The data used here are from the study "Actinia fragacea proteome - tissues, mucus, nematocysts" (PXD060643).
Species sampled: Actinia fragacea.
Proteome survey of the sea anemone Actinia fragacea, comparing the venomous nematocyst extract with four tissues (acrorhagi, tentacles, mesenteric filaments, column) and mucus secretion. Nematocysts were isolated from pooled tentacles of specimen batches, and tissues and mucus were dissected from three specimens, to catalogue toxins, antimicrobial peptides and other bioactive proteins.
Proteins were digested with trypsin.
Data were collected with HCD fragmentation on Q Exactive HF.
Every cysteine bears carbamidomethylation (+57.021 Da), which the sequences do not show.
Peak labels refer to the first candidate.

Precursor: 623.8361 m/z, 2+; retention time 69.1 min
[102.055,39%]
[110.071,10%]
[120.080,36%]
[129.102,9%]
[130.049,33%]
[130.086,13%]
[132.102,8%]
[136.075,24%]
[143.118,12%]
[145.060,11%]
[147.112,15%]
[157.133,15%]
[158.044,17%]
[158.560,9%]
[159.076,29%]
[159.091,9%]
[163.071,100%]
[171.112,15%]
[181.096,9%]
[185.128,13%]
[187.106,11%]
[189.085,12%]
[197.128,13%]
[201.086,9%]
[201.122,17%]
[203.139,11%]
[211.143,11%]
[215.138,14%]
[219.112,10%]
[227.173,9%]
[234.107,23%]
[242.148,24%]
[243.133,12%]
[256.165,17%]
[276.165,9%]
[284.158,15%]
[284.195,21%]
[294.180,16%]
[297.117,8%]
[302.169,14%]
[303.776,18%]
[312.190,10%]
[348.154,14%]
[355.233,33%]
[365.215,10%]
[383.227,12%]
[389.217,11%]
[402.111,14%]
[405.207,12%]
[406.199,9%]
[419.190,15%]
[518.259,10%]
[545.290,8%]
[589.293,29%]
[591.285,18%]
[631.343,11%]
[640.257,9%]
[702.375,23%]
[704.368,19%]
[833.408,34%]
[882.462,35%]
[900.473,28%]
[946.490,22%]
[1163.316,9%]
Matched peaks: y2 (163.071); y3 (234.107); y6 (545.290); b2 (171.112); b3 (284.195); b4 (355.233); b6 (631.343); b7 (702.375); b9 (900.473); y2-18 (145.060); b9-18 (882.462); a2 (143.118); internal-GIA (242.148); internal-PTI-18 (294.180); internal-PTI (312.190); internal-AFE (348.154); internal-APTI (383.227); internal-GIAF (389.217); internal-AFEA (419.190); immonium E (102.055); immonium F (120.080)
Leading candidate: IGIAFEAPTIASG - secure, 99%
Modifications: none | Elemental formula: C57H91N13O18 | Monoisotopic mass: 1245.6605 Da | Mass error: -2.3 ppm | Share of listed intensity explained: 45% | Cleavages seen: 8 of 12 | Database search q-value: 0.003 | Protein: Proteasome subunit beta (LOC116306406, A0A6P8J431) | Precursor neutral mass: 1245.658 Da